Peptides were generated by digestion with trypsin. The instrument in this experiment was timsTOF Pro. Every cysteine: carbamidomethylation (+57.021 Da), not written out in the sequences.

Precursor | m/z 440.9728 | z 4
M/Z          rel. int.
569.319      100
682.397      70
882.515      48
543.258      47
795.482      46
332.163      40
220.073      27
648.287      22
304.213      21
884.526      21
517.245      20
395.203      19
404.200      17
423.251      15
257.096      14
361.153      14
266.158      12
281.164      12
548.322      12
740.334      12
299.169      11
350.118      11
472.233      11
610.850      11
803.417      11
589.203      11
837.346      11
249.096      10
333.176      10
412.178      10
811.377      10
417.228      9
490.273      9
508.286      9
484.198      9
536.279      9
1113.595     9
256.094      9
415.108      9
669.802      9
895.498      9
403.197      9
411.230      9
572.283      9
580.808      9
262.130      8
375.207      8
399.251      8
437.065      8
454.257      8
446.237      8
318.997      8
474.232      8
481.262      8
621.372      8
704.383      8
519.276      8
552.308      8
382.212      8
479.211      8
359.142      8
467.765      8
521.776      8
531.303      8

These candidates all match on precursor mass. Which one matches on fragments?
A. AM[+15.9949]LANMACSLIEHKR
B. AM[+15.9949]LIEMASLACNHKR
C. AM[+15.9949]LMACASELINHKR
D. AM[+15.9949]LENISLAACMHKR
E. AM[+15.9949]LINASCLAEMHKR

The answer is A.

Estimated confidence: 0.95
Labelled peaks: 299.169 -> LAN internal, 332.163 -> b3, 361.153 -> CSL internal, 375.207 -> a4, 395.203 -> EHK internal, 403.197 -> b4, 423.251 -> y3-NH3, 508.286 -> IEHK internal, 517.245 -> b5, 521.776 -> y8^2+, 569.319 -> y4, 648.287 -> b6, 682.397 -> y5, 795.482 -> y6, 882.515 -> y7, 1113.595 -> y9